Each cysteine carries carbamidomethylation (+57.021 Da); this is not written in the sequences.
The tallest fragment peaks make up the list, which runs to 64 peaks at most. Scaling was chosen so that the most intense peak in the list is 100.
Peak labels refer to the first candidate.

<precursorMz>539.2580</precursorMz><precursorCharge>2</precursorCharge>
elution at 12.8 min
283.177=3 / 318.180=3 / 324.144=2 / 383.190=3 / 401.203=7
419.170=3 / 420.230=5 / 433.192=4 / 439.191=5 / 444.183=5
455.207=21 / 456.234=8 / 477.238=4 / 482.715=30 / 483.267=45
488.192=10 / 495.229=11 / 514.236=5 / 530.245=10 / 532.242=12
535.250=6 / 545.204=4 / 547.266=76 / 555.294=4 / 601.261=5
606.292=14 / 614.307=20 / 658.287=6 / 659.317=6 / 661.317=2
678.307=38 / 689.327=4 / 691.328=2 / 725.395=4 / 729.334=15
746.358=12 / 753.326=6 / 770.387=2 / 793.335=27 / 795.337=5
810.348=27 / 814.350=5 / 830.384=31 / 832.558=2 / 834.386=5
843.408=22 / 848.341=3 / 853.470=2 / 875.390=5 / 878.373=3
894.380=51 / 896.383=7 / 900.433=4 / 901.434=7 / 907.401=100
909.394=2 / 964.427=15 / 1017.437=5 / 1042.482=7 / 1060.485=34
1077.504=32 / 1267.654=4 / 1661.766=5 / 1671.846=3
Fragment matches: 907.401 y(8) | 1077.504 precursor | 482.715 y(9)++ | 810.348 y(7) | 843.408 y(8)-CH4SO | 964.427 y(9) | 606.292 y(5) | 658.287 b(7) | 535.250 y(4) | 753.326 y(6) | 601.261 int(PGM(+15.99)ADI) | 420.230 y(3) | 689.327 y(6)-CH4SO
Candidates, best first:
#1 LGPGM(+15.99)ADICK (confidence 99%)
Modifications: oxidation on M5
Molecular formula: C44H76N12O15S2
Bond coverage: 7 of 9
Source protein: Prosaposin (PSAP, P07602)

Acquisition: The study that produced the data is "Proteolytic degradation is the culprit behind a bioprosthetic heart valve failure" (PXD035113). The sample comes from Homo sapiens. Enzyme used for proteolysis: trypsin. Note that the instrument was maXis.